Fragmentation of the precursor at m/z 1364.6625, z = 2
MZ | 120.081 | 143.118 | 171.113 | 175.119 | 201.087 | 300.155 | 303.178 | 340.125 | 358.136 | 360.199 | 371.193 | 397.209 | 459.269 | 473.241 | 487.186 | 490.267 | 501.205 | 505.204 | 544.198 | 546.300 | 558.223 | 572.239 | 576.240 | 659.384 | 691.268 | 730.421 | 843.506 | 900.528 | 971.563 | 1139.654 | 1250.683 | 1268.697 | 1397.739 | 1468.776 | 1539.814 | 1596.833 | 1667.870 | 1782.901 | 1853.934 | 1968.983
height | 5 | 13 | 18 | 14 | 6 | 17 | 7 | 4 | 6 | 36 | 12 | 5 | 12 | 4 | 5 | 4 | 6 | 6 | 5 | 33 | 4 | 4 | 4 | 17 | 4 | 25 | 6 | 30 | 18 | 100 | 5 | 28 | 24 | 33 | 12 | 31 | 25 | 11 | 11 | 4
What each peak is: y1 = 175.119, y3 = 303.178, y4 = 360.199, y5 = 459.269, y6 = 546.300, y7 = 659.384, y8 = 730.421, y9 = 843.506, y10 = 900.528, y11 = 971.563, y13 = 1139.654, y14 = 1268.697, y15 = 1397.739, y16 = 1468.776, y17 = 1539.814, y18 = 1596.833, y19 = 1667.870, y20 = 1782.901, y21 = 1853.934, b2 = 171.113, b3 = 300.155, b4 = 371.193, y14-18 = 1250.683, a2 = 143.118, internal EA = 201.087, F immonium = 120.081
Best candidate: GLEAFGGGADADAGAAEEPAAGLALSVGGAR (confidence 0.99)
Mods: none; Share of listed intensity explained: 89%; Bond coverage: 22 of 30; From protein: SFRICE_030091 (SFRICE_030091, A0A2H1V2V3); Protein positions: 686-716; Taxon: Spodoptera frugiperda; Order not fixed by the main ion series: G1-L2, F5-D10, P19-A20, G29-A30

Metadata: Organisms in this study: Spodoptera frugiperda and Trichoplusia ni. Conditions of this sample: strain: Sf21; material: cells; extract: tryptic peptides, high pH reversed-phase prefractionated; method: MaxQuant Andromeda peak list, HCD FTMS. For digestion, trypsin was used. Fragments with a clear isotope pattern were recalculated as singly charged ions.